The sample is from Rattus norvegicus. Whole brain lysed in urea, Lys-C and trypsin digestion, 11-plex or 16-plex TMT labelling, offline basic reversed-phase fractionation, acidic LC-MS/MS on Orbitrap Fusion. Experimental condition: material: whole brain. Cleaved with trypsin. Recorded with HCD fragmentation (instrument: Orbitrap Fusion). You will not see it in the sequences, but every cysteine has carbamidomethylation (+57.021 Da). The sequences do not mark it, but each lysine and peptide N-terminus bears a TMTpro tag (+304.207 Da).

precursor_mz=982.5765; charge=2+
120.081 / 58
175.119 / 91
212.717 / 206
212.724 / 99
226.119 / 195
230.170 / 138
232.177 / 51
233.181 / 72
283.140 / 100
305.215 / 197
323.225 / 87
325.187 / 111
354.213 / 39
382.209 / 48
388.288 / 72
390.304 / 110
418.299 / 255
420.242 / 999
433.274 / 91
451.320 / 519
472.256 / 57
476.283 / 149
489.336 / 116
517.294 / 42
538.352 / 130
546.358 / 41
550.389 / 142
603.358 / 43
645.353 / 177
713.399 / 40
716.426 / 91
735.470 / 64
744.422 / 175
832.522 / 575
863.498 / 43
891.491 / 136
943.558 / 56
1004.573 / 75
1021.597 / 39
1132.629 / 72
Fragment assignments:
451.320 → y1
550.389 → y2
735.470 → y4
832.522 → y5
420.242 → b1
517.294 → b2
645.353 → b3
744.422 → b4
891.491 → b5
1004.573 → b6
1132.629 → b7
943.558 → y6-NH3
716.426 → a4
863.498 → a5
226.119 → internal PQ
283.140 → internal QPG
325.187 → internal PQV
382.209 → internal PGQV
472.256 → internal PQVF
713.399 → internal PQVFLQ
120.081 → imm. F
305.215 → tag ion
Best match: DPQVFLQPGQVK (almost certain, 99%)
Modified residues: only the fixed ones | Calculated monoisotopic mass: 1963.1388 Da | Matched intensity: 68% | Bond coverage: 10 of 11 | Protein's organism: Rattus norvegicus | Neutral mass: 1963.138 Da | Order taken from the database: G9-Q10